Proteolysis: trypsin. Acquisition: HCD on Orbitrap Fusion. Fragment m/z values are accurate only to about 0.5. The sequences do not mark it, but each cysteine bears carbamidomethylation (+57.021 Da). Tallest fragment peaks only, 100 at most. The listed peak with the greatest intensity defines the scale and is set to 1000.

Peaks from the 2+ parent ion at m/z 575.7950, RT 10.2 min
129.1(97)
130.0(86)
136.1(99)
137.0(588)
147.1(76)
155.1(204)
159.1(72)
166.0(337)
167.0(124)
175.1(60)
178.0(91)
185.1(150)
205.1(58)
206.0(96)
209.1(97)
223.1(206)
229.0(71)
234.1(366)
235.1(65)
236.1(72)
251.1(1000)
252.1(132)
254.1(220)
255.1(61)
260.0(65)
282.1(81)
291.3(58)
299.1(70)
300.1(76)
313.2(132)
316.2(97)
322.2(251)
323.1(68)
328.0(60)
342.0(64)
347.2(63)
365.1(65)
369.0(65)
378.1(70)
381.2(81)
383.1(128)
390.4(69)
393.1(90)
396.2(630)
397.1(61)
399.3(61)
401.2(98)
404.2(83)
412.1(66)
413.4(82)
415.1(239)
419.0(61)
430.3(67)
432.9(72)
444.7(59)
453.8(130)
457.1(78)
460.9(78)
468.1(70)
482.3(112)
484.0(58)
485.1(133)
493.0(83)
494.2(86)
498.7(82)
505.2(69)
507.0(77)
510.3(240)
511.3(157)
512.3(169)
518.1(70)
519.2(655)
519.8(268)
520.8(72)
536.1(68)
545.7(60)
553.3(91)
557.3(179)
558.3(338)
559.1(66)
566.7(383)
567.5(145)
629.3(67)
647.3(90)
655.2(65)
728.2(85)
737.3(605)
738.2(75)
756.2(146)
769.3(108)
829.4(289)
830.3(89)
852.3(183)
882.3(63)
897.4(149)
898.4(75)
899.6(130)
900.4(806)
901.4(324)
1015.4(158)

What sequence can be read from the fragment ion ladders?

For the precursor at m/z 575.7950 in charge state 2+, the neutral mass is 1149.575 Da.

y ions: C-terminus first, starting mass water plus a proton (19.018):
y ion 155.1: +136.1 = residues left unassigned
y ion 254.1: +99.0 = V
y ion 383.1: +129.0 = E
y ion 512.3: +129.2 = E
y ion 728.2: +215.9 = possibly D + T, or E + S (order not shown)
y ion 829.4: +101.2 = T
y ion 900.4: +71.0 = A
From: last y ion; to: whole peptide (MH+); difference: 250.2 = possibly H + L/I, or S + Y (order not shown)

b ladder, starting at 1.007 for a proton, read from the N-terminus:
b2 251.1: +250.1 = possibly H + L/I, or S + Y (order not shown)
b3 322.2: +71.1 = A
b ion 897.4: +575.2 = residues left unassigned
Delta mass, final b ion to full peptide (MH+ minus water): 235.2 = residues left unassigned

Combined: (250.1 Da)AT(215.9 Da)EEV(136.1 Da). These steps give only the mass of each gap.

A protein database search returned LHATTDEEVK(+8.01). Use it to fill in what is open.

Gap 250.1 -> LH (250.143)
Gap 215.9 -> TD (216.075)
Gap 136.1 -> K(+8.01) (136.109)
Total: 1149.576 Da calculated, 1149.575 Da from the precursor.

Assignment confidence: 0.99
Identified fragments:
ion	m/z
y1-H2O	137.0
y1	155.1
a2	223.1
y2-H2O	236.1
b2	251.1
y2	254.1
b3	322.2
y3	383.1
y7²⁺	415.1
y4-H2O	494.2
y4	512.3
y9²⁺	519.2
p-H2O²⁺	566.7
y6	728.2
y7	829.4
y7 13C	830.3
y8-H2O	882.3
b8	897.4
b8 13C	898.4
y8	900.4
y8 13C	901.4